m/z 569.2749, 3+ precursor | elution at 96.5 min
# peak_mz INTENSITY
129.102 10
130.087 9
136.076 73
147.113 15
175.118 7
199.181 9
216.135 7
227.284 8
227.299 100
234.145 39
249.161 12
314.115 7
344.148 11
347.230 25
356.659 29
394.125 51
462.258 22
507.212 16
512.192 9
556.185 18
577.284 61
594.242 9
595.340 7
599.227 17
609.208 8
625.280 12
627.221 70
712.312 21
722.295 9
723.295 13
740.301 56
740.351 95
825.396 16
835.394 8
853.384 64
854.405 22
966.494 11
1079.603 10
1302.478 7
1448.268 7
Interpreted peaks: {"147.113": "y1", "234.145": "y2", "347.230": "y3", "462.258": "y4", "577.284": "y5", "740.351": "y6", "1079.603": "y9", "556.185": "b5", "627.221": "b6", "314.115": "b6++", "740.301": "b7", "853.384": "b8", "129.102": "y1-H2O", "130.087": "y1-NH3", "216.135": "y2-H2O", "609.208": "b6-H2O", "722.295": "b7-H2O", "599.227": "a6", "712.312": "a7", "825.396": "a8", "344.148": "internal DDL", "394.125": "internal YDD", "507.212": "internal IYDD", "136.076": "immonium Y"}
Shortlist:
  DN(+0.98)GMHALIIYDDLSK, 95%
Formula: C74H116N18O26S
Mass error: -0.0 ppm
Bonds covered: 10 of 14
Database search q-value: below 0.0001
Measured neutral mass: 1704.803 Da
Order taken from the database: D1-H5

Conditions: The sample analysed here came from Arabidopsis thaliana. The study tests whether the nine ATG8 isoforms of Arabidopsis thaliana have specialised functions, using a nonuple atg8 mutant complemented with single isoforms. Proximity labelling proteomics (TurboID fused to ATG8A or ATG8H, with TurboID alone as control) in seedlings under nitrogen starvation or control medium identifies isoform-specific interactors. Sample conditions: strain: Col-0; material: seedlings, 7-day-old; extract: streptavidin pull-down of biotinylated proteins, on-bead trypsin digest. The protein sample was treated with trypsin for digestion. Tandem mass spectra were obtained on Orbitrap Exploris 480 by means of HCD fragmentation.